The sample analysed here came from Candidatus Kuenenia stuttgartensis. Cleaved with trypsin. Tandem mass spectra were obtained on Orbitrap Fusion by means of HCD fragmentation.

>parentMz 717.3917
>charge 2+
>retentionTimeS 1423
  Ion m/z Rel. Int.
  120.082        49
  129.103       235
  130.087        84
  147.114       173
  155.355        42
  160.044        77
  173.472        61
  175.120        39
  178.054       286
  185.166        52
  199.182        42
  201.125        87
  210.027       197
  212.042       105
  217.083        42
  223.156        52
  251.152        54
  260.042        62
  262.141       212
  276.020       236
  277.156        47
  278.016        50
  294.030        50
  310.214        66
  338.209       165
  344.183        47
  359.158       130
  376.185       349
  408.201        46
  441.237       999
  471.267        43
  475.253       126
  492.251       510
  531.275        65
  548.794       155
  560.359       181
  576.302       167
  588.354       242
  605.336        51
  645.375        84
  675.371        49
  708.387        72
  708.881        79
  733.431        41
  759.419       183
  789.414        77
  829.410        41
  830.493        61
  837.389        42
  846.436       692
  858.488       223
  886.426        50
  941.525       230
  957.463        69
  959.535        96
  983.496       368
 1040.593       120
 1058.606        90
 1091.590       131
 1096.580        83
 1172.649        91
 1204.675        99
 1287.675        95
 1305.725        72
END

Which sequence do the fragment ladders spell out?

The neutral mass is 1432.769 Da for the 2+ precursor at m/z 717.3917.

y ladder as read from the C-terminus, with water plus a proton (19.018) as the base:
y1 147.114: +128.096 = K
y2 262.141: +115.027 = D
y3 376.185: +114.044 = N
y4 475.253: +99.068 = V
y5 576.302: +101.049 = T
y6 675.371: +99.069 = V
y7 789.414: +114.043 = N
y8 846.436: +57.022 = G
y9 983.496: +137.060 = H
y10 1096.580: +113.084 = L/I
Delta (MH+ - last y): 337.20 = a gap that this step does not resolve

b series, read from the N-terminus, beginning at a proton (1.007):
b(n) 338.209: +337.202 = a gap that this step does not resolve
b(n) 588.354: +250.145 = a mass that would fit H + L/I
b(n) 645.375: +57.021 = G
b(n) 759.419: +114.044 = N
b(n) 858.488: +99.069 = V
b(n) 959.535: +101.047 = T
b(n) 1058.606: +99.071 = V
b(n) 1172.649: +114.043 = N
b(n) 1287.675: +115.026 = D
Last b ion to MH+ minus water: 128.09 = K

Result: <337.202>LHGNVTVNDK, incomplete where a mass is shown. L is written for L/I.

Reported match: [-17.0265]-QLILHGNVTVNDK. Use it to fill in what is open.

337.202 = [-17.0265]-QLI (calculated 337.200)
Calculated mass 1432.767 Da; observed 1432.769 Da.

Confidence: 99%
What each peak is:
129.10,y1-H2O
130.09,y1-NH3
147.11,y1
201.13,int(VT)
223.16,int(LH-CO)
251.15,int(LH)
262.14,y2
310.21,a3
338.21,b3
359.16,y3-NH3
376.19,y3
408.20,int(HGNV)
471.27,b9-H2O++
475.25,y4
492.25,y9++
548.79,y10++
560.36,a5
576.30,y5
588.35,b5
605.34,y11++
645.38,b6
675.37,y6
708.39,precursor-H2O++
708.88,precursor-NH3++
759.42,b7
789.41,y7
829.41,y8-NH3
830.49,a8
846.44,y8
858.49,b8
941.53,b9-H2O
959.54,b9
983.50,y9
1040.59,b10-H2O
1058.61,b10
1096.58,y10
1172.65,b11
1287.68,b12
1305.73,y12-NH3